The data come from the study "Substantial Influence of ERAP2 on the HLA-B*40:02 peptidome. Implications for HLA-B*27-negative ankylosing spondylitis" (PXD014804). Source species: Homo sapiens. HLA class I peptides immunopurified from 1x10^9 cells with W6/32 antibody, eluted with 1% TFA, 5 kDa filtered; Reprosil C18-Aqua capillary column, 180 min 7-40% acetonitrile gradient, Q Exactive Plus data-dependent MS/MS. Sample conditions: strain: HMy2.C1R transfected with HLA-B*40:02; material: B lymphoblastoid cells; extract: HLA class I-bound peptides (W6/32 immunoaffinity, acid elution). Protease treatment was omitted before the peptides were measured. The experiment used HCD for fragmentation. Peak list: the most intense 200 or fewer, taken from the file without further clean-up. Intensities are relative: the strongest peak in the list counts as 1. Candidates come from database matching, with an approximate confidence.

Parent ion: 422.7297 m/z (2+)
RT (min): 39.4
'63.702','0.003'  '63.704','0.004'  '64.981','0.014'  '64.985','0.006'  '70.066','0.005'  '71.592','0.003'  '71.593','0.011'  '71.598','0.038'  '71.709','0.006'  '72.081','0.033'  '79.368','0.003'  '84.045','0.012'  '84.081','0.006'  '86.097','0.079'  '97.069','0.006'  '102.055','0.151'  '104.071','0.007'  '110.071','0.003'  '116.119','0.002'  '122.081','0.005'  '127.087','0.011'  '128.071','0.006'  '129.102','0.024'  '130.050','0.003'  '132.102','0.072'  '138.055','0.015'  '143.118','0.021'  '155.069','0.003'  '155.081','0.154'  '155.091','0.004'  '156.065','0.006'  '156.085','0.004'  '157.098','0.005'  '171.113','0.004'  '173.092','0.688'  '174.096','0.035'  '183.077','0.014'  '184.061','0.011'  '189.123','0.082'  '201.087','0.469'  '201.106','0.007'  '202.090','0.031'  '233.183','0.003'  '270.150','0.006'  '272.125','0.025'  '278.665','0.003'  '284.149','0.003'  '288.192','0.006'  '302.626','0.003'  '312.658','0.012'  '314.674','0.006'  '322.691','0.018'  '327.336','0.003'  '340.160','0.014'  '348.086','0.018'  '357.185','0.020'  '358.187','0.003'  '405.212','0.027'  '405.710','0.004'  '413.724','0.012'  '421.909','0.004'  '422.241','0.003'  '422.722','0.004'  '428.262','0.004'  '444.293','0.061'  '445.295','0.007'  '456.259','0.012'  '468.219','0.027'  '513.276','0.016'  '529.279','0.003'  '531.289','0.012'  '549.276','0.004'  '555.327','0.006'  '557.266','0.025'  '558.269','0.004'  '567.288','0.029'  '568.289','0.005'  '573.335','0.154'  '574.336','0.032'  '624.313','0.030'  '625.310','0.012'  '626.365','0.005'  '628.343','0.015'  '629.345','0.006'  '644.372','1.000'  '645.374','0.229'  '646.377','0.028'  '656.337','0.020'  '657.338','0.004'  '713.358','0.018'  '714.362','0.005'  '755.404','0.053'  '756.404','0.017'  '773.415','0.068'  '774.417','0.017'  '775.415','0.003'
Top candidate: AEAERVGL (0.99)
Chemical formula: C35H61N11O13 | Mass error: -0.2 ppm | Bond coverage: 7 of 7 | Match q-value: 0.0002 | Order not fixed by the main ion series: none
Annotation: 72.08 -> imm. V, 84.05 -> imm. E-H2O, 86.10 -> imm. L/I, 102.06 -> imm. E, 129.10 -> internal VG-CO, 132.10 -> y1+, 157.10 -> internal VG, 171.11 -> y2-H2O+, 173.09 -> a2+, 174.10 -> a2+ 13C, 183.08 -> b2-H2O+, 189.12 -> y2+, 201.09 -> b2+, 202.09 -> b2+ 13C, 272.13 -> b3+, 288.19 -> y3+, 322.69 -> y6++, 357.19 -> b7++, 413.72 -> parent-H2O++, 444.29 -> y4+, 445.30 -> y4+ 13C, 456.26 -> internal AERV, 555.33 -> y5-H2O+, 557.27 -> b5+, 558.27 -> b5+ 13C, 573.34 -> y5+, 574.34 -> y5+ 13C, 626.37 -> y6-H2O+, 628.34 -> a6+, 629.35 -> a6+ 13C, 644.37 -> y6+, 645.37 -> y6+ 13C, 646.38 -> y6+ 13C2, 656.34 -> b6+, 657.34 -> b6+ 13C, 713.36 -> b7+, 714.36 -> b7+ 13C, 755.40 -> y7-H2O+, 756.40 -> y7-H2O+ 13C, 773.42 -> y7+, 774.42 -> y7+ 13C, 775.42 -> y7+ 13C2